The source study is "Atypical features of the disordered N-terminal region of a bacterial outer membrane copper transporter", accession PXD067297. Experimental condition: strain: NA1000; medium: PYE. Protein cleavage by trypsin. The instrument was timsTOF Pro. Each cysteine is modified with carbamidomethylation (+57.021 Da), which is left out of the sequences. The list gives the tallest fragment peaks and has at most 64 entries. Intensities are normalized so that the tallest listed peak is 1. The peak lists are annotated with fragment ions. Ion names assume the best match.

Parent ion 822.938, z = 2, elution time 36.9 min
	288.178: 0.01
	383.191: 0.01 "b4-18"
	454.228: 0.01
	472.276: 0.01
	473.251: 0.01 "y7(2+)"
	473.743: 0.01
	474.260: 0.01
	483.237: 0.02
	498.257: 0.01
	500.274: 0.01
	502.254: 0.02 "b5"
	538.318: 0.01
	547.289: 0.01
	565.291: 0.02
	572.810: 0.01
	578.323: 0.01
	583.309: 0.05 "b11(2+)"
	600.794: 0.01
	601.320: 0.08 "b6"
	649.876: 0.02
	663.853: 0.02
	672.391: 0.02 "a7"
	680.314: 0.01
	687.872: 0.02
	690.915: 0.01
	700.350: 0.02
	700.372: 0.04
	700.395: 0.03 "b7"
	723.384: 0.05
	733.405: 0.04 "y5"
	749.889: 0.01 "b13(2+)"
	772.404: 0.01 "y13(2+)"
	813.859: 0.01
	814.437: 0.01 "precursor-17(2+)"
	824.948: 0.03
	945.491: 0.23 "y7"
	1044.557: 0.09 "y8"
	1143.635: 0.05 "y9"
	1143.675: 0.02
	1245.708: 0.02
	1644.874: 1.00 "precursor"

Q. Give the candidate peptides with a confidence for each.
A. TVAETVVPDRPFWK
Posterior probability: 0.99